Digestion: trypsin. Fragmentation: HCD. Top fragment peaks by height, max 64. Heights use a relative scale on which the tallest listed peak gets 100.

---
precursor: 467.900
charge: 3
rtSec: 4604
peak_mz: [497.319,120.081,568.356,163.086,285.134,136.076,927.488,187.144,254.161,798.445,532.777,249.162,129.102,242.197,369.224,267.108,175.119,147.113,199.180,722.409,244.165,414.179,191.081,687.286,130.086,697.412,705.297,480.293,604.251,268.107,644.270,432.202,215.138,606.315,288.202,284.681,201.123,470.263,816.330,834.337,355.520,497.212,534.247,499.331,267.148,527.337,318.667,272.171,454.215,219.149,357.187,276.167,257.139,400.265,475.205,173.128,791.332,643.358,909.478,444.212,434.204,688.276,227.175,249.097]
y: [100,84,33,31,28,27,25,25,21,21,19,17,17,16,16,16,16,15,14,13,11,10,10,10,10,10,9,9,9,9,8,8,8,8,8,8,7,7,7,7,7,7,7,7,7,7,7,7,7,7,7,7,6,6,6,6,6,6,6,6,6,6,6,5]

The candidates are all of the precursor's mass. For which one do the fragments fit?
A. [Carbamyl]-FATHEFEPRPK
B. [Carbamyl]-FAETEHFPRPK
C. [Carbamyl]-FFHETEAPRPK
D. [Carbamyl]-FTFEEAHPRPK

Answer: C
b and y ions with a match: 7 for A, 7 for B, 16 for C and 7 for D.

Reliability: confident, 99%
What each peak is: 120.081 -> immonium F, 129.102 -> y1-18, 130.086 -> y1-17, 147.113 -> y1, 163.086 -> a1, 191.081 -> b1, 244.165 -> y2, 249.097 -> HE-18 internal, 249.162 -> y4^2, 254.161 -> PR internal, 257.139 -> FH-28 internal, 267.108 -> HE internal, 276.167 -> y5-17^2, 284.681 -> y5^2, 285.134 -> FH internal, 355.520 -> y9^3, 400.265 -> y3, 414.179 -> FHE internal, 475.205 -> b3, 480.293 -> y4-17, 497.319 -> y4, 532.777 -> y9^2, 568.356 -> y5, 604.251 -> b4, 606.315 -> y10^2, 687.286 -> b5-18, 705.297 -> b5, 798.445 -> y7, 816.330 -> b6-18, 834.337 -> b6, 909.478 -> y8-18, 927.488 -> y8